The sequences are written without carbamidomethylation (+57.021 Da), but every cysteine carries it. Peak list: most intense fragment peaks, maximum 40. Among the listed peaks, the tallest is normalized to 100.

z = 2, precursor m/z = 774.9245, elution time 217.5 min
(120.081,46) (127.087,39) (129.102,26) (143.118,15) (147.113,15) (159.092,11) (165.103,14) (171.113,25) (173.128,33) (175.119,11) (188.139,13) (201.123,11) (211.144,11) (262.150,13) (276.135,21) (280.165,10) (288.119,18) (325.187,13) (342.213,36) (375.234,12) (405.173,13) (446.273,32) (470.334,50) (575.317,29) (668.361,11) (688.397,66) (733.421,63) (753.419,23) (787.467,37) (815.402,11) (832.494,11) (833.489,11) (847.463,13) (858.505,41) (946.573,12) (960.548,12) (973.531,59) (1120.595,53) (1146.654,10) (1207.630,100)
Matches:
- [Carbamyl]-VAKSFDAVLEALSR: 99%
Chemical formula: C68H113N19O22
Theoretical neutral mass: 1547.8308 Da
Precursor mass error: +2.4 ppm
Intensity explained: 61%
Cleavages seen: 12 of 13
Species: Homo sapiens
Precursor neutral mass: 1547.834 Da
Labelled peaks: 175.12 -> y1; 262.15 -> y2; 375.23 -> y3; 446.27 -> y4; 575.32 -> y5; 688.40 -> y6; 787.47 -> y7; 858.51 -> y8; 973.53 -> y9; 1120.60 -> y10; 1207.63 -> y11; 668.36 -> y12^2+; 342.21 -> b3; 325.19 -> b3-NH3; 143.12 -> int. AV-CO; 171.11 -> int. AV; 173.13 -> int. LS-CO; 201.12 -> int. LS; 120.08 -> Imm-F

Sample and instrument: Material from Homo sapiens was analysed. Allele-specific transcription factor binding at colorectal cancer risk SNPs was mapped by DNA pulldown of nuclear extracts from colorectal cancer cell lines with reference or alternate allele oligonucleotides, followed by quantitative proteomics. The design compares the two alleles of each SNP, with rs1800734 studied in most depth across three cell lines. Recorded for this sample: strain: LoVo. Protein digestion was performed with trypsin. Fragmentation type: HCD.